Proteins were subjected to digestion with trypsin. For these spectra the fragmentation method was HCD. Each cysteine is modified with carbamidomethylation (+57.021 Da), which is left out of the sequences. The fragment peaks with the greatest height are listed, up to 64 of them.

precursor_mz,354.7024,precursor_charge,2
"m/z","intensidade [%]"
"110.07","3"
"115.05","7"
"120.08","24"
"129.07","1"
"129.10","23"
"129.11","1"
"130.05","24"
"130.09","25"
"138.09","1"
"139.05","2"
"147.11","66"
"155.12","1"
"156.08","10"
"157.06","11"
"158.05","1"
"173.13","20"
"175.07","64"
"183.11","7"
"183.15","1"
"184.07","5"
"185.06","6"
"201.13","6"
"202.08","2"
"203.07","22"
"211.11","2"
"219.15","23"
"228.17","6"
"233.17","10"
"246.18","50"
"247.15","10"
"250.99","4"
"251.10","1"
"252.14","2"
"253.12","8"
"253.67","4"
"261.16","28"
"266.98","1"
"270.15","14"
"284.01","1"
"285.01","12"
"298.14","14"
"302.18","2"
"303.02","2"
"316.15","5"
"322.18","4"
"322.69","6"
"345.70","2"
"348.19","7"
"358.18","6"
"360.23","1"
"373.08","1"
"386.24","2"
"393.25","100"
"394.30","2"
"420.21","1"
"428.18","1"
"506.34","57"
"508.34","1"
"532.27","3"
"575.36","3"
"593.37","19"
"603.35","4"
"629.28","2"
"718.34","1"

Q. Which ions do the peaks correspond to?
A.
y1 147.11
y2 246.18
y3 393.25
y4 506.34
y4^2 253.67
y5 593.37
b2 203.07
b3 316.15
y1-H2O 129.10
y1-NH3 130.09
y2-H2O 228.17
y5-H2O 575.36
b2-H2O 185.06
b3-H2O 298.14
a2 175.07
precursor-H2O^2 345.70
int(SI-CO) 173.13
int(SI-H2O) 183.11
int(SI) 201.13
int(FV-CO) 219.15
int(IF-CO) 233.17
int(FV) 247.15
int(IF) 261.16
int(SIF) 348.19
int(IFV) 360.23
imm(F) 120.08

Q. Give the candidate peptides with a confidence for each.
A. DSIFVK
Probability: 0.98

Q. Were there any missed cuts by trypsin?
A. There are none.

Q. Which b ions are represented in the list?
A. b2 and b3.